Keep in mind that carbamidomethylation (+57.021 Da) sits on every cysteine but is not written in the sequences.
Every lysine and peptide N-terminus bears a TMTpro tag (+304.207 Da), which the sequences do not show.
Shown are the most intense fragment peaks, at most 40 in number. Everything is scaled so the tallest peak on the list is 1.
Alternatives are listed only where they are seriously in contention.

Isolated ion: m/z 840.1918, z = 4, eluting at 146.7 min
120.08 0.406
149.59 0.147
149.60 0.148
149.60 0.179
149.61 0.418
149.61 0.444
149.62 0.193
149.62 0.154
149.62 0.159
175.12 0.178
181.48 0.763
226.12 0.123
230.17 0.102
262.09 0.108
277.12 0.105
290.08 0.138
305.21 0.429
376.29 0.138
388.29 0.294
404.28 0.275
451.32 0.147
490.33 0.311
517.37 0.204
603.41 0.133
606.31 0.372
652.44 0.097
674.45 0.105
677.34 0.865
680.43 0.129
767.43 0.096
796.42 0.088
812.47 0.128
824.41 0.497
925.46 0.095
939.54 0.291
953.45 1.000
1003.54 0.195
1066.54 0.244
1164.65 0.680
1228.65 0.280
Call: EGDAFELTCEAIGKPQPVM(ox)VTWVR
ID confidence: fairly confident, 90%
Chemical formula: C137[13C]14H239N33[15N]4O44S2
Theoretical neutral mass: 3356.7394 Da
Precursor error: -0.4 ppm
Intensity explained: 54%
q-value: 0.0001
Species: Mus musculus
Stretches of unproven order: E1-D3, T8-K14, P15-Q16, P17-V23
Fragment matches:
120.08: imm. F
175.12: y1
305.21: intact tag
603.41: internal IGK
606.31: b3
674.45: internal AIGK
677.34: b4
796.42: a5
824.41: b5
925.46: a6
939.54: y8-CH4SO
953.45: b6
1003.54: y8
1066.54: b7
1164.65: y10-CH4SO
1228.65: y10

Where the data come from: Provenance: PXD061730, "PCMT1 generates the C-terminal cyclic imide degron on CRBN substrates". The study covers Homo sapiens and Mus musculus. The sample: run type: fraction series; material: hippocampus; tmt channels: wild type and Crbn knockout mice (4 each); fraction: 14. The digest was prepared with trypsin. Mass spectrometer: Orbitrap Eclipse. Fragmentation method: HCD.